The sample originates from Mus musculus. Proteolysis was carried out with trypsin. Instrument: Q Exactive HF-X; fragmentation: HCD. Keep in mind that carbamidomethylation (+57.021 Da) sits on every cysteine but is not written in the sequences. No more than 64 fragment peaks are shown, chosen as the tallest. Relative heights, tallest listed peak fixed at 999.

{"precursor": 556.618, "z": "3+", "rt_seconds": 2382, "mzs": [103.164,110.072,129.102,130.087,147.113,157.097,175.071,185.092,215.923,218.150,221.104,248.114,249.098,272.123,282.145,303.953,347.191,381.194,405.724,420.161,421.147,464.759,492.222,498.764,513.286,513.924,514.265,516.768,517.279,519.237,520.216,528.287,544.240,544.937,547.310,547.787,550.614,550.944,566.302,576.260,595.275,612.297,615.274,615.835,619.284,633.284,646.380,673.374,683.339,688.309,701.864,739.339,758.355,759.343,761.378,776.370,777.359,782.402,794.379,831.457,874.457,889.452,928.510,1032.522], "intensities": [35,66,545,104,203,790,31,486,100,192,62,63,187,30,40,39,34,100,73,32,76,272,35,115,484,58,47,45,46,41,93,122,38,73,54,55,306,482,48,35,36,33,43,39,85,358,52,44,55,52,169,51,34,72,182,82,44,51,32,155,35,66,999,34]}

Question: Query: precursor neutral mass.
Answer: The value is 1666.832 Da, the product of (m/z − 1.00728) and 3.

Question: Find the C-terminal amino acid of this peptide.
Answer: Lysine [K].

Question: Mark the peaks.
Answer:
129.102  y1-H2O
550.944  p-NH3 3+
633.284  y7
550.614  p-H2O 3+
147.113  y1
218.150  y2
249.098  b2-NH3
761.378  y8
701.864  y15 2+
130.087  y1-NH3
381.194  y8 2+
520.216  b5-NH3
619.284  b6-NH3
776.370  b8-H2O
421.147  b4-NH3
110.072  imm H
889.452  b9-H2O
248.114  b2-H2O
566.302  y12 2+
516.768  y11 2+
777.359  b8-NH3
615.274  y7-H2O
519.237  y5
615.835  y13 2+
576.260  y6
874.457  y9
347.191  y3
1032.522  y11
420.161  b4-H2O
794.379  b8
272.123  int. GDV

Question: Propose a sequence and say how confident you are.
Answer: {"QHGDVVSAIKGGGDEAK": "99%"}
Likely co-fragmented peptide: SPPGQVTEAVK [z=2] - b2 185.092, b3 282.145, y5 547.310, y6 646.380, y8 831.457, y9 928.510